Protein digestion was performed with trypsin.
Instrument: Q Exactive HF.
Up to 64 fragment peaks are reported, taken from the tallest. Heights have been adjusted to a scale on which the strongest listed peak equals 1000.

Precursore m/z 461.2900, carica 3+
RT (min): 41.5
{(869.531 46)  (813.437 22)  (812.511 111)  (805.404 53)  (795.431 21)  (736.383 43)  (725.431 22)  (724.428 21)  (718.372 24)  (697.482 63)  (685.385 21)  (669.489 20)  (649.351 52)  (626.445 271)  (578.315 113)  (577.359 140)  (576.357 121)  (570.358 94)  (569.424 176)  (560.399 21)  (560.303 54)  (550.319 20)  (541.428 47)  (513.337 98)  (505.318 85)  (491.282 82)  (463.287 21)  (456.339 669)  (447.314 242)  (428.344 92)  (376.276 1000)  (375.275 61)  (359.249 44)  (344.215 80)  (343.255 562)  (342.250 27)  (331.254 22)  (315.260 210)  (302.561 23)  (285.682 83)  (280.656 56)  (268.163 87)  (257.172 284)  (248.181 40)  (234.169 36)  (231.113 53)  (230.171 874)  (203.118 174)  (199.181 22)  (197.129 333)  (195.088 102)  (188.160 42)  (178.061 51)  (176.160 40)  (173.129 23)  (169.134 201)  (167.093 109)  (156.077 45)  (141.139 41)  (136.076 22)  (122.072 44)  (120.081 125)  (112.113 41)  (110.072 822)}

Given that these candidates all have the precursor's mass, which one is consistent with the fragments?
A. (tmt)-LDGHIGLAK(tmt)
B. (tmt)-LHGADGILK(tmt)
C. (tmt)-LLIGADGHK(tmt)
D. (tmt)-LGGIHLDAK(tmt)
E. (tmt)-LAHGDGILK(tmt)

C - (tmt)-LLIGADGHK(tmt). Count the b and y ions that match: 4 for A, 2 for B, 14 for C, 4 for D and 2 for E.

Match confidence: 90%
Marked peaks:
110.072  immonium H
167.093  internal GH-CO
195.088  internal GH
230.171  intact tag
257.172  y2++
285.682  y3++
315.260  a1+
343.255  b1+
359.249  y1-NH3+
376.276  y1+
428.344  a2+
456.339  b2+
513.337  y2+
541.428  a3+
569.424  b3+
570.358  y3+
626.445  b4+
669.489  a5+
685.385  y4+
697.482  b5+
795.431  y6-H2O+
812.511  b6+
813.437  y6+
869.531  b7+